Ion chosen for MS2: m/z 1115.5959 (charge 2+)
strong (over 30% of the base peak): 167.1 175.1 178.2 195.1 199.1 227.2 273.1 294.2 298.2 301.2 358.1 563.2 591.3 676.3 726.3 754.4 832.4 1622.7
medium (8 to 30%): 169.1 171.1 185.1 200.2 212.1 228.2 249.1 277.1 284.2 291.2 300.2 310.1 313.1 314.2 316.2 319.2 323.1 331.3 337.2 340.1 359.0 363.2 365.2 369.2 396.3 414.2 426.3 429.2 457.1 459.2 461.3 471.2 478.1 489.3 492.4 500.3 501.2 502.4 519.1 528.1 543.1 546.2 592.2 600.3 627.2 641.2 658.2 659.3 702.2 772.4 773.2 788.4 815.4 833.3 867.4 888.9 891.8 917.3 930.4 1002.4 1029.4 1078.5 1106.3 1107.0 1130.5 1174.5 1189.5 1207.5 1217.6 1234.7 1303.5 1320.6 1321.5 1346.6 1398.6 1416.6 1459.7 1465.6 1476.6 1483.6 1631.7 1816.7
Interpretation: LLAVGHYLESTVDIAESTRR
P(correct): 99%
Modified residues: none; Precursor error: +0.9 ppm; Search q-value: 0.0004; Organism: Escherichia coli
Assigned peaks: {"y(1)+": 175.1, "a(2)+": 199.1, "b(2)+": 227.2, "b(3)+": 298.2, "y(2)-H2O+": 313.1, "y(2)+": 331.3, "a(4)+": 369.2, "y(3)-H2O+": 414.2, "a(5)+": 426.3, "y(4)+": 519.1, "a(6)+": 563.2, "b(6)+": 591.3, "b(6)+ M+1": 592.2, "y(6)-NH3+": 702.2, "a(7)+": 726.3, "b(7)+": 754.4, "y(7)-NH3+": 815.4, "y(7)+": 832.4, "y(7)+ M+1": 833.3, "b(8)+": 867.4, "y(15)++": 888.9, "y(8)-NH3+": 930.4, "y(9)-NH3+": 1029.4, "y(10)-NH3+": 1130.5, "y(11)-NH3+": 1217.6, "y(11)+": 1234.7, "y(12)-NH3+": 1346.6, "b(13)+": 1398.6, "y(13)-NH3+": 1459.7, "y(13)+": 1476.6}

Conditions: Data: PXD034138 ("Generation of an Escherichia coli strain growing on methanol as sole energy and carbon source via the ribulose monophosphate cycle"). The analysed material came from Escherichia coli. The study compares the proteome of an ancestral methanol-dependent Escherichia coli strain (BW25113 ΔfrmA ΔtpiA expressing mdh, hps and phi) grown on methanol plus pyruvate with that of an evolved synthetic methylotroph grown on methanol alone. Five biological replicate cultures per strain were harvested at mid-exponential phase and analysed by label-free proteomics. Conditions of this sample: material: cells. The proteins had been digested by trypsin. Run on Orbitrap Fusion Lumos. Low-resolution MS/MS; allow 0.5 m/z on fragment masses.